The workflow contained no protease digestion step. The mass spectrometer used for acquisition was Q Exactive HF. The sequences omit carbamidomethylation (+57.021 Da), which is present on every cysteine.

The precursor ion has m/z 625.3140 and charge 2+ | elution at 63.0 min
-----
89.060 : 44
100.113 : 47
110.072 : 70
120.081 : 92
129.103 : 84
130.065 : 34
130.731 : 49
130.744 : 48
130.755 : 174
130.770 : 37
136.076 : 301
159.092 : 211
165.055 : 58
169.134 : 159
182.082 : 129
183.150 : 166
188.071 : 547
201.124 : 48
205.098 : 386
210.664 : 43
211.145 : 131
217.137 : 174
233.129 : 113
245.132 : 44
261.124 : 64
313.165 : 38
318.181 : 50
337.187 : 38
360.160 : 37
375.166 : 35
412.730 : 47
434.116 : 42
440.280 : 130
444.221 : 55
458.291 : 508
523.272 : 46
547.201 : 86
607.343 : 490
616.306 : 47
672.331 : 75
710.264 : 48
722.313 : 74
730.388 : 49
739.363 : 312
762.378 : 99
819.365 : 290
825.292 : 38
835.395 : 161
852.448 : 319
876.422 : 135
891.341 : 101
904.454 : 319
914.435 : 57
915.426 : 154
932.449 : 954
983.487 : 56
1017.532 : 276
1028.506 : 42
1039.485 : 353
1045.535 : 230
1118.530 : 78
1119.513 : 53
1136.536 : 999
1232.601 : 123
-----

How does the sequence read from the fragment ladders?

Precursor: m/z 625.3140; charge: 2+; neutral mass: 1248.613 Da.

With water plus a proton (19.018) as the starting point, the y ladder from the C-terminus reads:
y1 205.098: +186.080 = W
y2 318.181: +113.083 = L/I
y? 762.378: +444.197 = residues left unassigned
y? 876.422: +114.044 = N
y? 1039.485: +163.063 = Y
y? 1136.536: +97.051 = P
The gap from the last y ion to the whole peptide (MH+) is 113.08, which corresponds to L/I

b series, reading in from the N-terminus, initial value a proton (1.007):
b2 211.145: +210.138 = a gap (could be L/I + P, in either order)
b? 730.388: +519.243 = residues left unassigned
b? 932.449: +202.061 = a gap (could be A + M, or D + S, in either order)
b? 1045.535: +113.086 = L/I
From the final b ion to the full peptide (MH+, water subtracted): 186.08 = W

Between the cleavages of b 730.388 and y 762.378, by the precursor mass: 242.14 = a gap (could be E + L/I, or K + N, in either order)

The steps fix LPYN<242.14><202.061>LW, where a mass stands for residues that they leave open. Each L may be isoleucine.

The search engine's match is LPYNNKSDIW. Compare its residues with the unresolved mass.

- NK: calculated 242.138, observed 242.14
- SD: calculated 202.059, observed 202.061
The peptide's calculated mass is 1248.614 Da.

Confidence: very high, 99%
Assignments:
136.08,imm Y
159.09,imm W
183.15,a2
205.10,y1
211.15,b2
233.13,PY-CO internal
261.12,PY internal
318.18,y2
375.17,PYN internal
444.22,NNKS internal
523.27,b9²⁺
616.31,prec-H2O²⁺
730.39,b6
762.38,y6
876.42,y7
904.45,a8
914.44,b8-H2O
915.43,b8-NH3
932.45,b8
1017.53,a9
1028.51,b9-NH3
1039.49,y8
1045.54,b9
1118.53,y9-H2O
1119.51,y9-NH3
1136.54,y9